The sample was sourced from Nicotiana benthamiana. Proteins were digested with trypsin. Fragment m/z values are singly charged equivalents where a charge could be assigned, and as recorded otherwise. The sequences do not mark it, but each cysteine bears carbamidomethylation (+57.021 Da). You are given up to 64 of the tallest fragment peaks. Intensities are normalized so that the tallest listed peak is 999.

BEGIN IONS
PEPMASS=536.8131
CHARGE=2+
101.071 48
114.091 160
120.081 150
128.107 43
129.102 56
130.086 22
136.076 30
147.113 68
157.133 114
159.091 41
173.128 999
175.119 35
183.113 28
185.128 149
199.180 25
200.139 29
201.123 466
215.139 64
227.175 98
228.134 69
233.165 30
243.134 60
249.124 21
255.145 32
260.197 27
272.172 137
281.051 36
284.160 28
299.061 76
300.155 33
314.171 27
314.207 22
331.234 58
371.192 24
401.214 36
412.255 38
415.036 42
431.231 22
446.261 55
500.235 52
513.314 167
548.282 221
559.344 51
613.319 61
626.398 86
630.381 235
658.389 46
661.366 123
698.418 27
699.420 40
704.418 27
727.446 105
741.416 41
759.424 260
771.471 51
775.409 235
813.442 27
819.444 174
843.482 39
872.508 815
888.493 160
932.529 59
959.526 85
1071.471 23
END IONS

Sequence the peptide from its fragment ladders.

The 2+ precursor ion, m/z 536.8131, has neutral mass 1071.612 Da.

y ions: C-terminus first, starting mass water plus a proton (19.018):
y1 175.119: +156.101 = R
y2 272.172: +97.053 = P
y3 401.214: +129.042 = E
y4 548.282: +147.068 = F
y5 661.366: +113.084 = L/I
y6 775.409: +114.043 = N
y7 888.493: +113.084 = L/I
y8 959.526: +71.033 = A
Going from the last y ion to the whole peptide (MH+): 113.09 = L/I

b series (read from the N-terminus; start 1.007, a proton):
b2 185.128: +184.121 = a mass that would fit A + L/I
b4 412.255: +227.127 = a mass that would fit A + R, or L/I + N, or Q + V

Peptide matched to the spectrum: LALNIFEPR, computed mass 1071.608 Da. Caveat: nothing in these steps tells L from I.

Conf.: 0.99
Fragment annotation:
120.081 → immonium F
157.133 → a2
175.119 → y1
185.128 → b2
255.145 → y2-NH3
272.172 → y2
401.214 → y3
412.255 → b4
548.282 → y4
661.366 → y5
775.409 → y6
888.493 → y7
959.526 → y8